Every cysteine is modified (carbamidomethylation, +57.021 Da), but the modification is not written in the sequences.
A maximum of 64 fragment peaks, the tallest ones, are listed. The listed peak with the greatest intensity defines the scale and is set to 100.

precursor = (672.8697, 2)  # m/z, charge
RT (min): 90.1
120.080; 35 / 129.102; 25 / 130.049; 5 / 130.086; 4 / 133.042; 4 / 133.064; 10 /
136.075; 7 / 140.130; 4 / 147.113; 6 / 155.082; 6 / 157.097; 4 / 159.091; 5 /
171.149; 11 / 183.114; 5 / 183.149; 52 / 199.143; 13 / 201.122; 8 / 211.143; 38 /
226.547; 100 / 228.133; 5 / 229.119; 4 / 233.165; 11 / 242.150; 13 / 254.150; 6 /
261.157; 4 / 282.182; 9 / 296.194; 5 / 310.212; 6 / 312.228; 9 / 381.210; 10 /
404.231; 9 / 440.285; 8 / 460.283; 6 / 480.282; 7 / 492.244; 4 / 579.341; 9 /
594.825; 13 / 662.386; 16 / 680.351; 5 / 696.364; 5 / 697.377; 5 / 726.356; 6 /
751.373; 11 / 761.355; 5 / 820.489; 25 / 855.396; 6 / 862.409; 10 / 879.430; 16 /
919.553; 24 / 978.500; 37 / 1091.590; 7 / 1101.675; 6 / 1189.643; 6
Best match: GVPIVQAFEWAK (almost certain, 99%)
Molecular formula: C65H97N15O16 | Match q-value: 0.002 | Protein: Bifunctional UDP-sugar hydrolase/5'-nucleotidase (CBS1_01430, A0ABX5QQ00) | Position in protein: 243-254 | Observed mass: 1343.725 Da | Termini: one end was not made by the enzyme
Fragment ions:
  120.080 F immonium
  129.102 a_2
  130.086 y_1-NH3
  147.113 y_1
  157.097 b_2
  159.091 W immonium
  201.122 y_2-NH3
  254.150 b_3
  310.212 int VPI
  404.231 y_3
  594.825 y_10++
  680.351 y_5
  751.373 y_6
  862.409 y_7-NH3
  879.430 y_7
  978.500 y_8
  1091.590 y_9

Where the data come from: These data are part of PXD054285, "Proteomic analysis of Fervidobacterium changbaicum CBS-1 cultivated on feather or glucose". Source species: Fervidobacterium changbaicum. Sample conditions: strain: CBS-1; genome: CP026721. The digest was prepared with trypsin. Instrument: Orbitrap Exploris 480.